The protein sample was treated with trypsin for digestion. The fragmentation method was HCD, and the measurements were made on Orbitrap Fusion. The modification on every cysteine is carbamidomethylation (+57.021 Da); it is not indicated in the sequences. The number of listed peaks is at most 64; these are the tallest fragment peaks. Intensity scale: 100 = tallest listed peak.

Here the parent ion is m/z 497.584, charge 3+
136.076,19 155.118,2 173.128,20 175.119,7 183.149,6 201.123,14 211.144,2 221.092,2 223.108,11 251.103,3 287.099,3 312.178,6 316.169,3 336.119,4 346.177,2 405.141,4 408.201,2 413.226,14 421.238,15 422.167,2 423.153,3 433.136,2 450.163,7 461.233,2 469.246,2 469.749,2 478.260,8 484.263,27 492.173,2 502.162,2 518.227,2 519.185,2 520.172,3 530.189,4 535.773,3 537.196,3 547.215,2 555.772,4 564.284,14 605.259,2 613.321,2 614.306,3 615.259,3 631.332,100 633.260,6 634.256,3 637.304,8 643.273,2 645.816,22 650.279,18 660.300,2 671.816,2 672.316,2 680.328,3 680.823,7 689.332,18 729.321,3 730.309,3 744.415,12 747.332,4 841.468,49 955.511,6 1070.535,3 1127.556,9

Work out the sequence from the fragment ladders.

From precursor m/z 497.584 and charge 3+, the neutral mass comes to 1489.730 Da.

y ladder, starting at 19.018 for water plus a proton, read from the C-terminus:
y1 175.119: +156.101 = R
y2 312.178: +137.059 = H
y3 413.226: +101.048 = T
y4 484.263: +71.037 = A
y5 631.332: +147.069 = F
y6 744.415: +113.083 = L/I
y7 841.468: +97.053 = P
y8 955.511: +114.043 = N
y9 1070.535: +115.024 = D
y10 1127.556: +57.021 = G
From the final y ion to the full peptide (MH+): 363.18 = a stretch of undetermined residues

For the b series, read from the N-terminus and start from a proton (1.007):
b2 201.123: +200.116 = a gap (could be L/I + S, or T + V, in either order)
b 650.279: +449.156 = a stretch of undetermined residues
b 747.332: +97.053 = P

Across the two ladders, b 201.123 to the complement of y 1127.556: 163.07 = Y

Together the steps give {200.116}YGDNPLFATHR, with each open stretch written as its mass. Each L may be isoleucine.

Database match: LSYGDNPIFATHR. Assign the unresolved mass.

The gap of 200.116 is LS, calculated 200.116.
Its calculated mass is 1489.731 Da, and the precursor gives 1489.730.

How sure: secure, 99%
Fragment ions: y1 = 175.119, y2 = 312.178, y3 = 413.226, y4 = 484.263, y5 = 631.332, y5++ = 316.169, y6 = 744.415, y7 = 841.468, y7++ = 421.238, y8 = 955.511, y8++ = 478.260, y9 = 1070.535, y9++ = 535.773, y10 = 1127.556, y10++ = 564.284, y11++ = 645.816, y12++ = 689.332, b2 = 201.123, b6 = 650.279, b7 = 747.332, y5-H2O = 613.321, y5-NH3 = 614.306, y8-NH3++ = 469.749, y10-NH3++ = 555.772, y11-NH3++ = 637.304, y12-H2O++ = 680.328, y12-NH3++ = 680.823, b3-H2O = 346.177, b5-H2O = 518.227, b7-H2O = 729.321, b7-NH3 = 730.309, a2 = 173.128, int(PI-CO) = 183.149, int(PI) = 211.144, int(YG) = 221.092, int(SY-CO) = 223.108, int(SY) = 251.103, int(GDN) = 287.099, int(YGD) = 336.119, int(SYGD) = 423.153, int(YGDN) = 450.163, immonium Y = 136.076